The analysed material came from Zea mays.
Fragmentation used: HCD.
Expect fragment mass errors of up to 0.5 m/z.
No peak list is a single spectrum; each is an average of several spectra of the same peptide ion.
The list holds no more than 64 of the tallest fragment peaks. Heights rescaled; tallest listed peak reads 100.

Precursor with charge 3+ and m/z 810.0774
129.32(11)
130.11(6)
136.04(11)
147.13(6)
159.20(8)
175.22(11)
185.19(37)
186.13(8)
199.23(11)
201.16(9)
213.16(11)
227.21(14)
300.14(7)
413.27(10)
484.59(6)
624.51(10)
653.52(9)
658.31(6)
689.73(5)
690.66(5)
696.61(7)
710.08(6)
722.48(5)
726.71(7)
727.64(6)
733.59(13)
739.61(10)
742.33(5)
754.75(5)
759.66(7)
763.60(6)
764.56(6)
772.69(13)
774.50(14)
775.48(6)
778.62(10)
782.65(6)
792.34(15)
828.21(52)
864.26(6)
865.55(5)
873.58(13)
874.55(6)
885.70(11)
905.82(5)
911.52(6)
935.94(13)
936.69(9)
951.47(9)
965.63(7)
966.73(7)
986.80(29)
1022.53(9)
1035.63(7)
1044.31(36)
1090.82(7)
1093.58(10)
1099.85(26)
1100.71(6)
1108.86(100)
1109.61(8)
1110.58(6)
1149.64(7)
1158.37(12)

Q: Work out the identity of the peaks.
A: 175.22 [y1 +R] | 774.50 [y6] | 873.58 [y7 +V] | 1149.64 [y9 +FE] | 653.52 [y10++ +R] | 710.08 [y11++ +L] | 759.66 [y12++ +V] | 885.70 [y14++ +DH] | 935.94 [y15++ +T] | 624.51 [y15+++] | 986.80 [y16++ +T] | 1044.31 [y17++ +D] | 1108.86 [y18++ +E] | 739.61 [y18+++] | 1158.37 [y19++ +V] | 772.69 [y19+++] | 213.16 [b2 +LV] | 911.52 [b8] | 778.62 [b13++] | 1099.85 [y18-H2O++] | 185.19 [a2] | 828.21 [y13++ or b14++] | 775.48 [y6 13C] | 874.55 [y7 13C]

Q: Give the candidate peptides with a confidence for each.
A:
- LVEDTTDHVLRFEVPEMIER, probability 0.99

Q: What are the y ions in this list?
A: y1, y6, y7, y9, y10, y11, y12, y14, y15, y16, y17, y18 and y19.

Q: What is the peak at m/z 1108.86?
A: Identity of m/z 1108.86: y18++ - the last 18 residues (EDTTDHVLRFEVPEMIER), charge 2+.